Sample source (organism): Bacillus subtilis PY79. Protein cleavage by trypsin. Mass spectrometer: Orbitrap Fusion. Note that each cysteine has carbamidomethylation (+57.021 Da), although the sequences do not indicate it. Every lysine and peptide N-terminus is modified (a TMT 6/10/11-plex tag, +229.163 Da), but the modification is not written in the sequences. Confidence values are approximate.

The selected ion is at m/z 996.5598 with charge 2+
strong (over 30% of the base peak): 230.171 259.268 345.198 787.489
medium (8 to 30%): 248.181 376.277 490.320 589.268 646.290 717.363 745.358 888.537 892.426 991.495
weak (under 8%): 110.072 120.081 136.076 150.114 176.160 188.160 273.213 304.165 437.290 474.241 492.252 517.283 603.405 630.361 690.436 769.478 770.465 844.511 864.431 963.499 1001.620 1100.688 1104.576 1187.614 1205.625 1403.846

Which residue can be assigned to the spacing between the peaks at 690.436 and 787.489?
For a gap of 97.053, the match is proline (P), with residue mass 97.053.

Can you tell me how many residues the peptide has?
The peptide has 14 residues.

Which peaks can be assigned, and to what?
* 376.277 = y1 +K
* 490.320 = y2 +N
* 603.405 = y3 +L
* 690.436 = y4 +S
* 787.489 = y5 +P
* 888.537 = y6 +T
* 1001.620 = y7 +L
* 1100.688 = y8 +V
* 1403.846 = y11 +GVF
* 345.198 = b1 +N[Deamidated]
* 474.241 = b2 +E
* 589.268 = b3 +N[Deamidated]
* 646.290 = b4 +G
* 745.358 = b5 +V
* 892.426 = b6 +F
* 991.495 = b7 +V
* 1104.576 = b8 +L
* 1205.625 = b9 +T
* 769.478 = y5-H2O
* 770.465 = y5-NH3
* 1187.614 = b9-H2O
* 717.363 = a5
* 864.431 = a6
* 963.499 = a7
* 304.165 = internal GVF
* 120.081 = immonium F
* 230.171 = whole tag

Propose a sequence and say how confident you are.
{"N[Deamidated]EN[Deamidated]GVFVLTPSLNK": "99%"}

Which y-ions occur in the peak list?
y1, y2, y3, y4, y5, y6, y7, y8 and y11.

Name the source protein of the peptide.
Sporulation protein YdcC (ydcC, P96619), residues 93 to 106.

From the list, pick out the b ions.
b1, b2, b3, b4, b5, b6, b7, b8 and b9.